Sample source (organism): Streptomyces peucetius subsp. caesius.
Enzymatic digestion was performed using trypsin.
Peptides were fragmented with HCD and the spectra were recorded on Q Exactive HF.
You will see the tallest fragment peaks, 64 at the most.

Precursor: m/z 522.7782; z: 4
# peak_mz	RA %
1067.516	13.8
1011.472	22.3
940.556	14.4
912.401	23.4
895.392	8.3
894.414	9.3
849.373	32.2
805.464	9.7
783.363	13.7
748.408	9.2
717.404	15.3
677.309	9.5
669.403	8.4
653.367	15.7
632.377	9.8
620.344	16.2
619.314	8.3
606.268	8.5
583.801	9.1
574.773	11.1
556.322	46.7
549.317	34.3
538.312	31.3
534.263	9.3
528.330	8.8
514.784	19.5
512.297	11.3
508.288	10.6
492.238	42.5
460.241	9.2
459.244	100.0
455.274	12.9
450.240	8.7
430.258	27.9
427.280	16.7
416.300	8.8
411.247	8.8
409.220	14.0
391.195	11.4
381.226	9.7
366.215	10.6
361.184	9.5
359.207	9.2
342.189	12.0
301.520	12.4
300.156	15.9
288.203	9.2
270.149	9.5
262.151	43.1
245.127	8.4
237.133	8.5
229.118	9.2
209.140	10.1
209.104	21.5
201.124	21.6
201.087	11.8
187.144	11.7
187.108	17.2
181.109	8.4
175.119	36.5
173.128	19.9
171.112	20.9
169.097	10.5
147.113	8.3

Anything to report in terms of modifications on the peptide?
No, none.

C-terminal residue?
R (arginine).

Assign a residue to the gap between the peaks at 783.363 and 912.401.
The match is glutamate (E): gap 129.038, residue mass 129.043.

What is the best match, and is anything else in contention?
1. QRGITISIAHVEYQTESR - 99%

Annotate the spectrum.
175.119 y1 | 262.151 y2 | 391.195 y3 | 492.238 y4 | 783.363 y6 | 912.401 y7 | 1011.472 y8 | 574.773 y9++ | 342.189 b3 | 455.274 b4 | 556.322 b5 | 669.403 b6 | 940.556 b9 | 653.367 b12++ | 245.127 y2-NH3 | 895.392 y7-NH3 | 538.312 b5-H2O | 270.149 b5-NH3++ | 427.280 a4 | 409.220 int. SIAH

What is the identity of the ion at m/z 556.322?
The ion observed at m/z 556.322 is b5. It represents the first 5 residues (QRGIT), charge 1+.

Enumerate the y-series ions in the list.
y1, y2, y3, y4, y6, y7, y8 and y9.

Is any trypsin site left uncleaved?
Missed sites: 1, after R2.